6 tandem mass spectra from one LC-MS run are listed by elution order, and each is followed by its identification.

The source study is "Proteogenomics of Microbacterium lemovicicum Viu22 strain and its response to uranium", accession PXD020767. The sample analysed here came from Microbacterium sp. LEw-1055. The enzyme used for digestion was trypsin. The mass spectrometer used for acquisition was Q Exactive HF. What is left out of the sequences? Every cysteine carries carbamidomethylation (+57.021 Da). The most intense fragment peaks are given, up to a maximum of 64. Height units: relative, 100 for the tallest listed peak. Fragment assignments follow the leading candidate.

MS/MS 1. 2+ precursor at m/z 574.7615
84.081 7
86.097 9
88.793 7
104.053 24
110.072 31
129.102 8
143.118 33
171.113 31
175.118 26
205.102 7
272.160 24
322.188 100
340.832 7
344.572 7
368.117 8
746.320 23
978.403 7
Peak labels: 175.12 is y1 +R; 322.19 is y2 +F; 746.32 is y6; 978.40 is y8 +TM; 171.11 is b2 +VA; 272.16 is b3 +T; 143.12 is a2; 368.12 is internal HDD; 104.05 is Imm-M; 110.07 is Imm-H
Leading candidate: VATMGHDDFR (0.99)
Calculated mass: 1147.5080 Da; Neutral mass: 1147.508 Da; Order taken from the database: V1-A2, G5-D8

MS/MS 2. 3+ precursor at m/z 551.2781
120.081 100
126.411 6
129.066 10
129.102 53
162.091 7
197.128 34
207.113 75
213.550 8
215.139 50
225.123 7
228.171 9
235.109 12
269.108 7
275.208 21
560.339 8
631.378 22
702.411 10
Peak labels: 275.21 is y2 +KK; 560.34 is y5 +ADV; 631.38 is y6 +A; 702.41 is y7 +A; 129.10 is y1-H2O; 225.12 is b2-H2O; 215.14 is a2; 207.11 is internal SF-CO; 228.17 is internal VK; 235.11 is internal SF; 120.08 is Imm-F
Leading candidate: ELSFETNEAAADVKK (0.90)
Calculated mass: 1650.8101 Da; Neutral mass: 1650.812 Da; Order taken from the database: E1-E8, A11-V13

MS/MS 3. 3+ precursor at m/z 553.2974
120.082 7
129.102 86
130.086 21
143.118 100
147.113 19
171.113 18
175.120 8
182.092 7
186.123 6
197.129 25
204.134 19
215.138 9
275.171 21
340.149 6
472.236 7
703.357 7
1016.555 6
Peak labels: 147.11 is y1 +K; 204.13 is y2 +G; 275.17 is y3 +A; 703.36 is y7; 171.11 is b2 +GL; 129.10 is y1-H2O; 130.09 is y1-NH3; 186.12 is y2-H2O; 143.12 is a2; 472.24 is internal LDDK
Leading candidate: GLDDKIKNAAEDIAGK (0.90)
Calculated mass: 1656.8683 Da; Neutral mass: 1656.870 Da; Order taken from the database: G1-L2, D3-A9, A10-I13

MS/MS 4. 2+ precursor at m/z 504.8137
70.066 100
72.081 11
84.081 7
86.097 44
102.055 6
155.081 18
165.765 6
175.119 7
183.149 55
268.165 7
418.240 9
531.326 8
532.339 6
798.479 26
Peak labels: 175.12 is y1 +R; 418.24 is y4 +SGV; 531.33 is y5 +L; 798.48 is y8 +PGL; 183.15 is a2; 155.08 is internal PG; 268.17 is internal LPG; 70.07 is Imm-P; 72.08 is Imm-V; 86.10 is Imm-L/I
Leading candidate: PLPGLLSGVR (0.90)
Calculated mass: 1007.6128 Da; Neutral mass: 1007.613 Da; Order taken from the database: P1-L2, P3-L5, S7-V9

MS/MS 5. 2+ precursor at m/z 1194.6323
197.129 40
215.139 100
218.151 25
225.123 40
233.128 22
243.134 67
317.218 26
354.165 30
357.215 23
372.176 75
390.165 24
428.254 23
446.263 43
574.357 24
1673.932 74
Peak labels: 218.15 is y2 +AK; 317.22 is y3 +V; 446.26 is y4 +E; 574.36 is y5 +K; 1673.93 is y15; 243.13 is b2 +EI; 372.18 is b3 +E; 428.25 is y4-H2O; 225.12 is b2-H2O; 354.17 is b3-H2O; 215.14 is a2; 357.22 is internal VKE; 390.17 is internal PYE
Leading candidate: EIELDDPYEKIGAELVKEVAK (0.90)
Calculated mass: 2387.2472 Da; Neutral mass: 2387.250 Da; Order taken from the database: E1-I2, L4-D6, P7-V16, A20-K21

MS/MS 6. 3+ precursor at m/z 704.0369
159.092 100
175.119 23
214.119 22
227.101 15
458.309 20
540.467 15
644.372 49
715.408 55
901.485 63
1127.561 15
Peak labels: 175.12 is y1 +R; 458.31 is y4 +VIA; 644.37 is y6 +AD; 715.41 is y7 +A; 901.49 is y8 +W; 214.12 is b2 +VN; 227.10 is internal PE; 159.09 is Imm-W
Leading candidate: VNLGTAALENPEWAADVIAR (0.90)
Calculated mass: 2109.0855 Da; Neutral mass: 2109.089 Da; Order taken from the database: V1-N2, L3-E12, A15-D16, V17-A19